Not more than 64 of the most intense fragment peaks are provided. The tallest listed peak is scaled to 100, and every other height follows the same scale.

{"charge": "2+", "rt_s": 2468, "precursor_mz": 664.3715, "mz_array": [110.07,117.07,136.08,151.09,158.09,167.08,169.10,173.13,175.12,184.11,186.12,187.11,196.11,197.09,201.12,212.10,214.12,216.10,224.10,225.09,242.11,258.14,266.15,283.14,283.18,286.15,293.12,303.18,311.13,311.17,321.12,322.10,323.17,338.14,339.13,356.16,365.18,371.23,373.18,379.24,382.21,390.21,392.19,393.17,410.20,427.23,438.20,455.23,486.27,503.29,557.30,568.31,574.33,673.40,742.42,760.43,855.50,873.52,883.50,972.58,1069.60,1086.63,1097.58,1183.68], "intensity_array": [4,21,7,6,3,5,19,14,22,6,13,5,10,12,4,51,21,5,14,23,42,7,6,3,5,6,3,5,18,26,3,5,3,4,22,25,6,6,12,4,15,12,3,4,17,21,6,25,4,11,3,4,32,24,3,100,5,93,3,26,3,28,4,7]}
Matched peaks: 117.07 (a1) | 158.09 (y1-NH3) | 169.10 (int SV-H2O) | 173.13 (int LS-CO) | 175.12 (y1) | 184.11 (int PN-CO) | 187.11 (int SV) | 201.12 (int LS) | 212.10 (int PN) | 214.12 (a2) | 216.10 (int SQ) | 224.10 (b2-H2O) | 242.11 (b2) | 258.14 (int SVA) | 286.15 (y2-NH3) | 303.18 (y2) | 311.17 (int PNV) | 338.14 (b3-H2O) | 339.13 (b3-NH3) | 356.16 (b3) | 371.23 (int LSVA) | 373.18 (y3-NH3) | 390.21 (y3) | 427.23 (a4) | 438.20 (b4-NH3) | 455.23 (b4) | 486.27 (y4-NH3) | 503.29 (y4) | 557.30 (y5-NH3) | 568.31 (b5) | 574.33 (y5) | 673.40 (y6) | 742.42 (y7-H2O) | 760.43 (y7) | 855.50 (y8-H2O) | 873.52 (y8) | 972.58 (y9) | 1069.60 (y10-NH3) | 1086.63 (y10) | 1183.68 (y11)
Candidates, best first:
1) [Carbamidomethyl]-SPNVLSVALSQR	0.75

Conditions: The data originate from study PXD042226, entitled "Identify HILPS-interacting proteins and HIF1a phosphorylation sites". The specimen is from Homo sapiens. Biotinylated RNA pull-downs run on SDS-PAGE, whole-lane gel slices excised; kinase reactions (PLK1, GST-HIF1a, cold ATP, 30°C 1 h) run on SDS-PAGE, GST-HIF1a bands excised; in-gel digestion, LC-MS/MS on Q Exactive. Conditions of this sample: material: in vitro kinase reaction (recombinant GST-HIF1a); treatment: kinase: PLK1 K82R (kinase-dead control). Proteins were digested with trypsin. The peptide ions were fragmented by HCD; the mass spectrometer was Q Exactive.